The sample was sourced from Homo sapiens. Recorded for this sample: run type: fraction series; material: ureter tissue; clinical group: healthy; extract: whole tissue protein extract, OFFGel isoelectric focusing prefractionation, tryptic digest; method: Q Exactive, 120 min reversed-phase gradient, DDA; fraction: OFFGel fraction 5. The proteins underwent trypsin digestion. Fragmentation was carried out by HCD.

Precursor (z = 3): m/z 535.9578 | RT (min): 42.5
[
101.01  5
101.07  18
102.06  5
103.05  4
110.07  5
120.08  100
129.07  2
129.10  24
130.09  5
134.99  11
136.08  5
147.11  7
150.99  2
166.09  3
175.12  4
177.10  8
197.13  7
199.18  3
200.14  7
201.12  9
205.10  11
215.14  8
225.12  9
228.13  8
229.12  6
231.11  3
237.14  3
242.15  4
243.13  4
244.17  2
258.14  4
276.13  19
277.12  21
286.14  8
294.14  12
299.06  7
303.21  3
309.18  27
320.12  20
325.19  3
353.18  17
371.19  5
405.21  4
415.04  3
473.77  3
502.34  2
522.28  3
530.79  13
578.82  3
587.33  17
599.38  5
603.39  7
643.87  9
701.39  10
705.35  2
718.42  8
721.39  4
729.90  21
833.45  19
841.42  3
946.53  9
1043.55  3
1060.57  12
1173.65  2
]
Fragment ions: immonium F (120.08) | y1-H2O (129.10) | y1-NH3 (130.09) | y1 (147.11) | a2 (177.10) | int(AK) (200.14) | int(DL-CO) (201.12) | b2 (205.10) | int(LN) (228.13) | int(DL) (229.12) | int(GDL) (286.14) | y2 (303.21) | b3 (320.12) | y8++ (473.77) | y4 (502.34) | y9-NH3++ (522.28) | y9++ (530.79) | y10-NH3++ (578.82) | y10++ (587.33) | y5 (603.39) | y11++ (643.87) | y12++ (701.39) | y6 (718.42) | y13-NH3++ (721.39) | y13++ (729.90) | y7 (833.45) | y8 (946.53) | y9-NH3 (1043.55) | y9 (1060.57) | y10 (1173.65)
ID: FGDLLNIDDTAKRK (0.99)
Modified residues: none | Chemical formula: C70H116N20O23 | Precursor error: -0.4 ppm | Explained intensity: 60% | Bond coverage: 12 of 13 | Organism: Homo sapiens | Residues whose order the peaks leave open: A11-K12